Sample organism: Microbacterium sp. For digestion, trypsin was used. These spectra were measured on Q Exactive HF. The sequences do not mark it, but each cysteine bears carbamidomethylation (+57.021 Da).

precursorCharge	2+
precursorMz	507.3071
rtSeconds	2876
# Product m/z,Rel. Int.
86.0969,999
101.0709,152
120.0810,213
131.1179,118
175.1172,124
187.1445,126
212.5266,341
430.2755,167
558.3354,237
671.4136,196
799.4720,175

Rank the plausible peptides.
LTQLQAIAR (99%)

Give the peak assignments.
86.10	Imm-L/I
558.34	y5
671.41	y6
799.47	y7
430.28	y4
101.07	Imm-Q
187.14	a2
175.12	y1

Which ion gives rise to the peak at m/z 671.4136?
It is y6 at m/z 671.4136: the last 6 residues (LQAIAR), charge 1+.

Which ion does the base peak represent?
Peak at m/z 86.0969, assigned Imm-L/I: the immonium ion of leucine or isoleucine.

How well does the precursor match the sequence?
By calculation the m/z is 507.3087, which means an error of -3.2 ppm.

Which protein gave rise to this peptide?
HTH cro/C1-type domain-containing protein (MLI01_04150, A0A4Y4B4X3, Microbacterium maritypicum), residues 56 to 64 (not unique: other genes encoding it, 2).